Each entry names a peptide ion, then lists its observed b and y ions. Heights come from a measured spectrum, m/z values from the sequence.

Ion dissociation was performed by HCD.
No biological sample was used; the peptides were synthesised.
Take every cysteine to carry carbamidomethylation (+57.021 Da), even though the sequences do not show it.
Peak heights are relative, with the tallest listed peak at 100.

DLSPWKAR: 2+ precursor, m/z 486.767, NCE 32
175.119 7 y1
229.118 49 b2
246.156 7 y2
280.669 4 y4^2+
316.150 9 b3
329.195 81 y5^2+
372.711 61 y6^2+
374.251 15 y3
429.253 6 y7^2+
560.330 25 y4
657.383 100 y5
727.377 3 b6
744.415 51 y6

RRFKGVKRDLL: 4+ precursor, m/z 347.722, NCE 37
132.102 30 y1
157.108 22 b2^2+
215.803 2 b5^3+
294.690 5 b4^2+
310.203 3 y8^3+
323.201 8 b5^2+
343.558 43 b8^3+
372.735 10 b6^2+
381.900 100 b9^3+
436.783 22 b7^2+
460.278 10 b3
516.314 7 y4
572.346 3 b9^2+
644.409 7 y5
645.394 3 b5

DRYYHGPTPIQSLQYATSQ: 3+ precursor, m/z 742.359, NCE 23
147.076 74 y1
234.108 90 y2
335.156 29 y3
406.193 11 y4
495.725 9 b8^2+
569.257 10 y5
600.793 11 b10^2+
664.823 18 b11^2+
697.315 4 y6
708.339 15 b12^2+
735.321 9 b5
764.881 16 b13^2+
792.342 2 b6
828.910 100 b14^2+
897.431 3 y8
910.442 56 b15^2+
945.960 100 b16^2+
990.443 5 b8
996.484 84 b17^2+
1040.000 36 b18^2+
1200.580 2 b10

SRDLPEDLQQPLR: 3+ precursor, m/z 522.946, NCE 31
175.119 16 y1
193.132 8 y3^2+
285.156 11 b5^2+
288.203 3 y2
321.190 3 y5^2+
349.677 4 b6^2+
359.167 8 b3
385.256 61 y3
407.190 24 b7^2+
463.733 12 b8^2+
472.251 46 b4
513.314 51 y4
527.762 2 b9^2+
548.293 2 y9^2+
591.791 2 b10^2+
641.373 50 y5
698.347 18 b6
754.457 9 y6
813.374 100 b7
869.484 10 y7
926.458 21 b8
998.527 2 y8
1054.516 9 b9
1182.575 2 b10

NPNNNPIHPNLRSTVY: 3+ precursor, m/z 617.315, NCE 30
182.081 58 y1
212.103 35 b2
281.150 5 y2
326.146 13 b3
440.189 13 b4
451.217 4 b8^2+
475.259 54 y8^2+
543.788 52 y9^2+
554.232 11 b5
625.330 5 y5
648.857 100 y11^2+
705.878 23 y12^2+
738.414 5 y6
762.900 42 y13^2+
764.369 7 b7
819.921 35 y14^2+
834.932 1 b15^2+
852.457 7 y7
868.447 7 y15^2+
901.427 4 b8
949.510 99 y8
1086.569 23 y9
1296.706 5 y11

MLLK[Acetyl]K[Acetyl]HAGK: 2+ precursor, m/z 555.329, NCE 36
147.113 14 y1
204.134 28 y2
245.132 77 b2
275.171 36 y3
358.216 7 b3
376.724 23 y6^2+
412.230 87 y4
433.266 51 y7^2+
489.808 19 y8^2+
528.321 5 b4
582.336 78 y5
752.441 91 y6
835.486 4 b6
865.525 100 y7
906.523 3 b7
978.609 20 y8

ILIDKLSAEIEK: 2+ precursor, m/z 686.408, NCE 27
147.113 20 y1
227.175 86 b2
276.155 20 y2
340.259 9 b3
389.239 13 y3
455.286 13 b4
459.269 11 y8^2+
492.292 3 b9^2+
516.782 12 y9^2+
518.282 5 y4
573.324 100 y10^2+
583.381 9 b5
589.319 11 y5
629.866 63 y11^2+
676.351 42 y6
696.465 16 b6
783.497 6 b7
789.435 52 y7
854.535 4 b8
917.530 28 y8
983.577 15 b9
1032.557 64 y9
1096.661 11 b10
1145.641 63 y10
1225.704 11 b11
1258.725 4 y11

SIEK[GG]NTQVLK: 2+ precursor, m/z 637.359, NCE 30
147.113 78 y1
201.123 79 b2
260.197 83 y2
330.166 14 b3
359.265 36 y3
472.780 11 y7^2+
537.301 48 y8^2+
588.372 22 y5
593.843 14 y9^2+
686.347 12 b5
702.414 68 y6
915.453 16 b7
944.552 53 y7
1014.521 16 b8
1073.595 100 y8
1127.605 12 b9

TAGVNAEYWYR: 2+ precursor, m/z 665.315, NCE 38
173.092 75 b2
175.119 40 y1
230.114 100 b3
329.182 5 b4
338.182 21 y2
443.225 1 b5
524.262 23 y3
687.325 53 y4
816.367 34 y5
887.405 36 y6
1001.448 77 y7
1100.516 9 y8
1157.537 40 y9
1228.575 3 y10

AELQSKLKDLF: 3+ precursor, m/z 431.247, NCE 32
166.086 100 y1
201.087 74 b2
279.170 24 y2
314.171 2 b3
329.182 6 b6^2+
382.239 4 y6^2+
394.197 2 y3
425.755 7 y7^2+
442.230 1 b4
489.785 18 y8^2+
507.285 2 b9^2+
522.292 42 y4
546.327 41 y9^2+
610.848 13 y10^2+
635.376 28 y5
763.471 17 y6
850.503 62 y7
978.562 8 y8

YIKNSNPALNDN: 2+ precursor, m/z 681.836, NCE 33
133.061 25 y1
248.088 34 y2
277.155 30 b2
360.687 22 b6^2+
362.131 45 y3
405.250 7 b3
409.214 43 b7^2+
444.732 25 b8^2+
475.215 24 y4
501.274 11 b9^2+
519.293 20 b4
546.252 3 y5
606.325 12 b5
615.809 3 b11^2+
643.305 79 y6
720.367 100 b6
757.348 3 y7
817.420 4 b7
888.457 51 b8
1001.541 28 b9
1086.517 29 y10
1115.584 6 b10
1199.601 2 y11
1230.611 2 b11

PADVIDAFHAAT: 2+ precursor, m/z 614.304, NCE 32
120.066 4 y1
169.097 38 b2
191.103 2 y2
284.124 100 b3
383.193 46 b4
399.199 34 y4
483.738 43 b9^2+
496.277 7 b5
519.256 24 b10^2+
546.267 12 y5
554.775 8 b11^2+
611.304 8 b6
617.304 12 y6
682.341 8 b7
732.331 27 y7
829.409 11 b8
845.415 33 y8
944.484 12 y9
966.468 3 b9
1037.505 1 b10
1059.510 29 y10
1130.548 22 y11

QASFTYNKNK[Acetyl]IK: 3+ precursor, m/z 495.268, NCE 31
147.113 29 y1
200.103 5 b2
260.197 11 y2
336.724 9 y5^2+
393.745 19 y6^2+
430.302 13 y3
475.277 36 y7^2+
525.801 100 y8^2+
527.751 3 b9^2+
544.345 41 y4
599.335 33 y9^2+
642.851 55 y10^2+
672.440 27 y5
678.370 15 y11^2+
786.483 45 y6
949.547 19 y7
1050.594 9 y8
1054.495 2 b9

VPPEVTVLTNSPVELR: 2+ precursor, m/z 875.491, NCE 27
175.119 4 y1
197.128 26 b2
288.203 4 y2
423.224 14 b4
522.292 13 b5
613.367 4 y5
623.340 6 b6
700.399 5 y6
722.408 10 b7
777.430 11 y14^2+
814.442 8 y7
825.957 100 y15^2+
835.492 7 b8
915.489 15 y8
1028.573 24 y9
1127.642 8 y10
1228.690 18 y11
1327.758 6 y12
1456.801 3 y13
1553.853 27 y14